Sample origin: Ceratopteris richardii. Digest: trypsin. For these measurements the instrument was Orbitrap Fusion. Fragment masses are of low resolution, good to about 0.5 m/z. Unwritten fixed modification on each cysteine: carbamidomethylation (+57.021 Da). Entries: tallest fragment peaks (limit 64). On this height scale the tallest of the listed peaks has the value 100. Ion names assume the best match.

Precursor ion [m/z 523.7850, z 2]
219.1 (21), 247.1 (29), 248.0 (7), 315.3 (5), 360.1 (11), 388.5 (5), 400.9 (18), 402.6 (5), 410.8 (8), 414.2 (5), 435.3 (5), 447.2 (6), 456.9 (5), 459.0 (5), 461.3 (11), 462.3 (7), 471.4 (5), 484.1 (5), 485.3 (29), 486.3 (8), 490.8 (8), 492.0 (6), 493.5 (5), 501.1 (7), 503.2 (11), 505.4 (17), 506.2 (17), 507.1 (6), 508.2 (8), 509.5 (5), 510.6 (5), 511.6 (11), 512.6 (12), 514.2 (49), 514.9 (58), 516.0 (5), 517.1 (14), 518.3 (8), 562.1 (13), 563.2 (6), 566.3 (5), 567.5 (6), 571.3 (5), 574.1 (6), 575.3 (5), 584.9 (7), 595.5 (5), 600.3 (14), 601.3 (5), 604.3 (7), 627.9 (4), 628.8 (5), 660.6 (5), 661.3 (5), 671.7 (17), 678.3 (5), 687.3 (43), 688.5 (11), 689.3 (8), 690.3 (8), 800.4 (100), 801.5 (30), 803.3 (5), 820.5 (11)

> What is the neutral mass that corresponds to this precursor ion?
1045.555 Da, where the mass equals 2 times (m/z − 1.00728).

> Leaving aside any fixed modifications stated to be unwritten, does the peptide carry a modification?
Modifications to report: none.

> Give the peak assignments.
y4 485.3, y5 +D 600.3, y6 +S 687.3, y7 +I 800.4, y7²⁺ 400.9, b2 +FV 247.1, b3 +I 360.1, b4 +S 447.2, b5 +D 562.1, a2 219.1, precursor-H2O²⁺ 514.9, y4 M+1 486.3, b5 M+1 563.2, y5 M+1 601.3, y6 M+1 688.5, y7 M+1 801.5

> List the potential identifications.
FVISDPVNR
Reliability: 99%

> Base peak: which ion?
m/z 800.4 represents y7, namely the last 7 residues (ISDPVNR), charge 1+.

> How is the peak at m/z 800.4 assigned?
m/z 800.4 is due to y7, that is, the last 7 residues (ISDPVNR), charge 1+.